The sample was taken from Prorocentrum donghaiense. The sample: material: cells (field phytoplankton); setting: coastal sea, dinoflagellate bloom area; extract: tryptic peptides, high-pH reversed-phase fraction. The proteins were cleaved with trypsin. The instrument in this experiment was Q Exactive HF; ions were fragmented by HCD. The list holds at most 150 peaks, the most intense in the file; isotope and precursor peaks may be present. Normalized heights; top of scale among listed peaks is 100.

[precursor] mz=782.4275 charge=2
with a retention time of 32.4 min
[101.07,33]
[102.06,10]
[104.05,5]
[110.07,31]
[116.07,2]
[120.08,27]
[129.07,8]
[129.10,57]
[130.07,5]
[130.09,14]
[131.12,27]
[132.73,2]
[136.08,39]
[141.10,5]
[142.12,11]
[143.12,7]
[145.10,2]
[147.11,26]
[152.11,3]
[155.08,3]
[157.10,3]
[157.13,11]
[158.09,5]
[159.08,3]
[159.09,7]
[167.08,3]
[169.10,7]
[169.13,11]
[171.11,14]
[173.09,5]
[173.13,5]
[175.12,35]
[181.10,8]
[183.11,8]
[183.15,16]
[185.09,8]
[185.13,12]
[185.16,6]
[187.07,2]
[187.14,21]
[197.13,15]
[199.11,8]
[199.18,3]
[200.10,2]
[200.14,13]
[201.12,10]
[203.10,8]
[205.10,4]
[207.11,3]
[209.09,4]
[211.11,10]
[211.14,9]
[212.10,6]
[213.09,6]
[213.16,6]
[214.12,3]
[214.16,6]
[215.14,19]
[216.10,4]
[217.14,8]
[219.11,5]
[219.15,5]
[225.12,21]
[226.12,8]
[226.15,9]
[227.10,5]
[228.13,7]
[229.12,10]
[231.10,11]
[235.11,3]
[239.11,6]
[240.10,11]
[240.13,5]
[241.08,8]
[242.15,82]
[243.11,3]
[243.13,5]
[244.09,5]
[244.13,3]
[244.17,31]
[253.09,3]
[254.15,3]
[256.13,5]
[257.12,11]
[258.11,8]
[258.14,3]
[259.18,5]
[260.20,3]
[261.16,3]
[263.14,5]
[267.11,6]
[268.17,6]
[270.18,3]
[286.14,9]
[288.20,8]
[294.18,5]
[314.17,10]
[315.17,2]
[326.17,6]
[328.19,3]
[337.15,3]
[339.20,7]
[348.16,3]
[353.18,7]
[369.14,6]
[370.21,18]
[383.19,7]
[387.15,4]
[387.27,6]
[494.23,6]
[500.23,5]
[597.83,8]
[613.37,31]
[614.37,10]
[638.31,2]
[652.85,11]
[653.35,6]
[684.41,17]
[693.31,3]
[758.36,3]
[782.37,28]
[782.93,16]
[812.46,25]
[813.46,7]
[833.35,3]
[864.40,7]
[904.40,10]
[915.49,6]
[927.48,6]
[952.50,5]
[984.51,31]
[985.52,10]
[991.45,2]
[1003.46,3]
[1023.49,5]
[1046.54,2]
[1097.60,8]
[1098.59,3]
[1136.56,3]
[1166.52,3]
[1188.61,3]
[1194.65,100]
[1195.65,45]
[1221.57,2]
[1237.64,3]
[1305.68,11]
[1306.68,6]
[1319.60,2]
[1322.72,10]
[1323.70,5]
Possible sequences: unknown